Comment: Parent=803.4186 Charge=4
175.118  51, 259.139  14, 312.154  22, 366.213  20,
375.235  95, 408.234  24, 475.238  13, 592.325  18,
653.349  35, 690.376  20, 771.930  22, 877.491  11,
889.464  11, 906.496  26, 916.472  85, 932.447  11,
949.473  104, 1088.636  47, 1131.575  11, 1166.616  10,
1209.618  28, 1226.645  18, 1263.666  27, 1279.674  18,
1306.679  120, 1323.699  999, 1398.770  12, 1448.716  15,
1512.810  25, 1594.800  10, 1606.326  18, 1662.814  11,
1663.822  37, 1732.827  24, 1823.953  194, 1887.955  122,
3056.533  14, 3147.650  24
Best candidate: (+304.21)-ASEASRPIM(+15.99)AQNPVDPPGRPEVTDVTR
Conf.: 90%
Formula: C129[13C]7H225N39[15N]2O46S
Theoretical neutral mass: 3209.6424 Da
Matched intensity: 82%
Cleavages seen: 9 of 26
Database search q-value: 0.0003
Protein match: Titin (Ttn, A2ASS6)
Species: Mus musculus
Residues whose order the peaks leave open: A1-E3, A4-R6, P7-M9, A10-D15, P17-R19, P20-E21, V22-D24, V25-T26
Interpreted peaks:
175.118  51 (y_1), 259.139  14 (y_2-NH3), 312.154  22 (int. PVD), 366.213  20 (?),
375.235  95 (y_3), 408.234  24 (int. PPGR), 475.238  13 (?), 592.325  18 (b_3),
653.349  35 (y_12-H2O++), 690.376  20 (y_6), 771.930  22 (?), 877.491  11 (?),
889.464  11 (b_6-NH3), 906.496  26 (b_6), 916.472  85 (y_8), 932.447  11 (?),
949.473  104 (?), 1088.636  47 (?), 1131.575  11 (?), 1166.616  10 (?),
1209.618  28 (y_11-NH3), 1226.645  18 (y_11), 1263.666  27 (b_9), 1279.674  18 (?),
1306.679  120 (y_12-NH3), 1323.699  999 (y_12), 1398.770  12 (b_11-CH4SO), 1448.716  15 (?),
1512.810  25 (b_12-CH4SO), 1594.800  10 (?), 1606.326  18 (?), 1662.814  11 (?),
1663.822  37 (?), 1732.827  24 (?), 1823.953  194 (b_15-CH4SO), 1887.955  122 (b_15),
3056.533  14 (?), 3147.650  24 (?)

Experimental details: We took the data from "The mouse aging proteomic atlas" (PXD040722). Derived from Mus musculus. Recorded for this sample: strain: C57BL/6J; genotype: wild type; mixed in run: ages 6, 15, 24 and 30 months. The peptides come from proteins digested with trypsin. Recorded on Orbitrap Fusion Lumos.